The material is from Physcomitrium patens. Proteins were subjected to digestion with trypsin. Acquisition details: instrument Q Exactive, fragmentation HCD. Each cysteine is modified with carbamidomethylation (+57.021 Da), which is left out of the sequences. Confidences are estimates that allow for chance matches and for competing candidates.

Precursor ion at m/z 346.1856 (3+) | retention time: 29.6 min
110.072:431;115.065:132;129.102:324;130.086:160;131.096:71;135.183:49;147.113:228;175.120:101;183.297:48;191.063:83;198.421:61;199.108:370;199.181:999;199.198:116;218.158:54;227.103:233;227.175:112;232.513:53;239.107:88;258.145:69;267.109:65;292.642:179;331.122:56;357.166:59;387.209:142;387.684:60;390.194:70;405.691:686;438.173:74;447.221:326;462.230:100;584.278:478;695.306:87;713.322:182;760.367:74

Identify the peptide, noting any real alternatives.
LLPEHGNEK, probability 0.99

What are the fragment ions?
[(199.18, "a2"), (405.69, "y7^2"), (584.28, "y5"), (110.07, "Imm-H"), (199.11, "int. PE-28"), (447.22, "y4"), (129.10, "y1-18"), (227.10, "int. PE"), (147.11, "y1"), (713.32, "y6"), (292.64, "y5^2"), (130.09, "y1-17"), (227.18, "b2"), (462.23, "y8^2"), (695.31, "y6-18"), (438.17, "int. EHGN"), (390.19, "y3"), (258.15, "y2-18"), (267.11, "int. EH"), (357.17, "y6^2")]

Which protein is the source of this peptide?
Lipoxygenase (LOC112292817, A4ZFY7), residues 814 to 822 (shared; other genes: 3).

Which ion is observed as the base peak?
m/z 199.181 is due to a2, that is, the first 2 residues (LL), charge 1+, minus CO.